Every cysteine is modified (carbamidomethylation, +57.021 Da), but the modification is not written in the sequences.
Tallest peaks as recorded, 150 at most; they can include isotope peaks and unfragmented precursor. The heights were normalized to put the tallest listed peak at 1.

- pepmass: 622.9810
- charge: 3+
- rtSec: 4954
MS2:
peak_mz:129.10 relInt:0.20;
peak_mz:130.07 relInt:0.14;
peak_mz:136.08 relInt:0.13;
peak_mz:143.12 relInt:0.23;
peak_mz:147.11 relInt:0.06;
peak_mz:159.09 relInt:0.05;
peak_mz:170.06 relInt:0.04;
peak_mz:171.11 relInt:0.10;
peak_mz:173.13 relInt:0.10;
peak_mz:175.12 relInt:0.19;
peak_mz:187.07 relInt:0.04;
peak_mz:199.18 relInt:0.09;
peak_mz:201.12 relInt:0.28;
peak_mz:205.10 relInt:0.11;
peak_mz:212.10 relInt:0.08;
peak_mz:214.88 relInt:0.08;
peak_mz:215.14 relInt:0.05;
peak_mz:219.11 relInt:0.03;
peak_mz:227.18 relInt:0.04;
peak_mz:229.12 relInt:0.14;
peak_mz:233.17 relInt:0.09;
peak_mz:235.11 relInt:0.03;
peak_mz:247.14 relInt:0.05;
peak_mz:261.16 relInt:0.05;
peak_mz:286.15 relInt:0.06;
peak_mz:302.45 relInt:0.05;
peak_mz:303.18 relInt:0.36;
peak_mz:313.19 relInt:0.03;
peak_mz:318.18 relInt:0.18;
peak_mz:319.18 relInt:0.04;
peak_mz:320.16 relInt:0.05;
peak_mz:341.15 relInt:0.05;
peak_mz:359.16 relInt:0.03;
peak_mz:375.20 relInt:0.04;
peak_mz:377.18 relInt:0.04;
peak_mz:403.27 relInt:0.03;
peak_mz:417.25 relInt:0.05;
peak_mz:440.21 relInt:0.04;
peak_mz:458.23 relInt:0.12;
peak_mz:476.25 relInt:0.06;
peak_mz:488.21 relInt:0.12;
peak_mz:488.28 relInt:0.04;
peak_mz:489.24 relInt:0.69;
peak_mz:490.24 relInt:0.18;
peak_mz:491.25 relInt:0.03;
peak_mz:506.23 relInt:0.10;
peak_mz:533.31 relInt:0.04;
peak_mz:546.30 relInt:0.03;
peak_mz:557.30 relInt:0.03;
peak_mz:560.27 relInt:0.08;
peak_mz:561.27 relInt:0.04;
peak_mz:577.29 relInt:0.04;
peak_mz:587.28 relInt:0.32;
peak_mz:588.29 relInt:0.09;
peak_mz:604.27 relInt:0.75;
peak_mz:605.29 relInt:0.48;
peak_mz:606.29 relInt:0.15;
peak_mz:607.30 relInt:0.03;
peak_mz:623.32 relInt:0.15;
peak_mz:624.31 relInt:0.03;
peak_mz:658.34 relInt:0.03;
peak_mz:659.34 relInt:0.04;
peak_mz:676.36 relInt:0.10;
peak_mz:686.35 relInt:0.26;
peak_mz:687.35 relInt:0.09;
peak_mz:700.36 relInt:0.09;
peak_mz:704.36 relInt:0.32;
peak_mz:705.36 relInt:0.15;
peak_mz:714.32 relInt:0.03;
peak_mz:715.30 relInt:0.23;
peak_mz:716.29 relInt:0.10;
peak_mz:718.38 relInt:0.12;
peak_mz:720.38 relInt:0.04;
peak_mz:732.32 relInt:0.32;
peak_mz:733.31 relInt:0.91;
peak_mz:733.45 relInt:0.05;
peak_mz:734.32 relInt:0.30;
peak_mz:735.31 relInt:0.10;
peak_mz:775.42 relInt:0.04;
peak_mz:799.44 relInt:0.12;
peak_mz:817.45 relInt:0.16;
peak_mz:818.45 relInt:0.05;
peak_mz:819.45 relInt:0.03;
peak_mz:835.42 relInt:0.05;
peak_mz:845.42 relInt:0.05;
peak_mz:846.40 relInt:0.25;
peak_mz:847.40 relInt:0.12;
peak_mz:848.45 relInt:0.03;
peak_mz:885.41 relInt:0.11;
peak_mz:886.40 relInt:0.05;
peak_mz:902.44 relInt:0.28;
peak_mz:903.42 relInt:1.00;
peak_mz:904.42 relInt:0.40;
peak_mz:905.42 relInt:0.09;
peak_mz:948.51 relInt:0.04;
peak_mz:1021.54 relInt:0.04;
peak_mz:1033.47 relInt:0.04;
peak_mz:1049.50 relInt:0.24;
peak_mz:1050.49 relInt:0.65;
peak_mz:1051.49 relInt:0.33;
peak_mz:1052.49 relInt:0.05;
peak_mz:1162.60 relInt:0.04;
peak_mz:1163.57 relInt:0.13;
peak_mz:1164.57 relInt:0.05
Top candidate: VEGTAFVIFGIQ[Deamidated]DGEQR
Chance of being right: 98%
Mods: deamidation on Q12
Chemical formula: C83H127N21O28
Monoisotopic mass: 1865.9159 Da
Mass error: +2.8 ppm
Intensity explained: 75%
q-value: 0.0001
From protein: Complement C3 (C3, P01024)
Protein positions: 265-281
Precursor neutral mass: 1865.921 Da
Order not fixed by the main ion series: V1-E2, G3-A5, G14-E15
Peak identities: 143.12 internal-GI-CO, 171.11 internal-GI, 175.12 y1, 187.07 internal-EG, 201.12 a2, 205.10 internal-FG, 219.11 internal-AF, 229.12 b2, 233.17 internal-IF-CO, 247.14 internal-FV, 261.16 internal-IF, 286.15 y2-NH3, 303.18 y2, 318.18 internal-AFV, 319.18 internal-AFV isotope, 320.16 internal-TAF, 377.18 internal-GTAF, 417.25 internal-VIFG, 440.21 b5-H2O, 458.23 b5, 489.24 y4, 490.24 y4 isotope, 491.25 y4 2nd isotope, 587.28 b6-H2O, 588.29 b6-H2O isotope, 604.27 y5, 605.29 b6, 606.29 b6 isotope, 676.36 a7, 686.35 b7-H2O, 687.35 b7-H2O isotope, 704.36 b7, 705.36 b7 isotope, 715.30 y6-H2O, 716.29 y6-NH3, 733.31 y6, 734.32 y6 isotope, 799.44 b8-H2O, 817.45 b8, 818.45 b8 isotope, 819.45 b8 2nd isotope, 846.40 y7, 847.40 y7 isotope, 885.41 y8-H2O, 886.40 y8-H2O isotope, 903.42 y8, 904.42 y8 isotope, 905.42 y8 2nd isotope, 1021.54 b10, 1033.47 y9-NH3, 1050.49 y9, 1051.49 y9 isotope, 1052.49 y9 2nd isotope, 1163.57 y10, 1164.57 y10 isotope

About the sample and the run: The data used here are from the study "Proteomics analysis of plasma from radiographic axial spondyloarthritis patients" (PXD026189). The sample was prepared from Homo sapiens. Recorded for this sample: material: depleted plasma; time: baseline; treatment: none (pre-treatment); clinical group: axial spondyloarthritis, responder. Proteins were subjected to digestion with trypsin. Acquired on Q Exactive HF.